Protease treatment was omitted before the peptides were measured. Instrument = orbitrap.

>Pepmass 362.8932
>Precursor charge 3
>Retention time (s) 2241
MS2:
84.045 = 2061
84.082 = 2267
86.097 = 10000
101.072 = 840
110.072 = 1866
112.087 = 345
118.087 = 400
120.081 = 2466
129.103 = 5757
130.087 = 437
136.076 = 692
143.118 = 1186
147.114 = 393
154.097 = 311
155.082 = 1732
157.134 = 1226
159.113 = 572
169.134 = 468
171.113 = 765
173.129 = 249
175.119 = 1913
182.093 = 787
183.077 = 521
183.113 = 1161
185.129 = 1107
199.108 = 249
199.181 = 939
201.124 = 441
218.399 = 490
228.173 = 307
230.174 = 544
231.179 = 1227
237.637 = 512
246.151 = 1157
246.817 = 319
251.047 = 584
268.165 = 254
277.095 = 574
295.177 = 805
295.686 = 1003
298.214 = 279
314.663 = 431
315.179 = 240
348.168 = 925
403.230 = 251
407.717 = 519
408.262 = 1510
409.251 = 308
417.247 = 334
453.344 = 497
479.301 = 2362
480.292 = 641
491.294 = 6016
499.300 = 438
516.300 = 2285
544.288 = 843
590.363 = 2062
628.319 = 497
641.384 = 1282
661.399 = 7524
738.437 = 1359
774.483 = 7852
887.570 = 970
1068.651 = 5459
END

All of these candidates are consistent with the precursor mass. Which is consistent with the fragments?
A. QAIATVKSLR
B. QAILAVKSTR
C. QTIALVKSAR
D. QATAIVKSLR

QAILAVKSTR, labeled B.

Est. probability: 99%
Annotated peaks:
84.045: Imm-Q-NH3
84.082: Imm-K-NH3
86.097: Imm-L/I
101.072: a1
112.087: Imm-R-NH3
143.118: int(AV-CO)
157.134: int(AI-CO)
171.113: int(AV)
175.119: y1
182.093: b2-H2O
183.077: b2-NH3
185.129: int(AI)
228.173: int(VK)
237.637: y4-NH3++
246.151: y4++
295.177: b3-H2O
295.686: y5++
298.214: int(AIL)
408.262: b4-H2O
479.301: b5-H2O
491.294: y4
590.363: y5
661.399: y6
774.483: y7
887.570: y8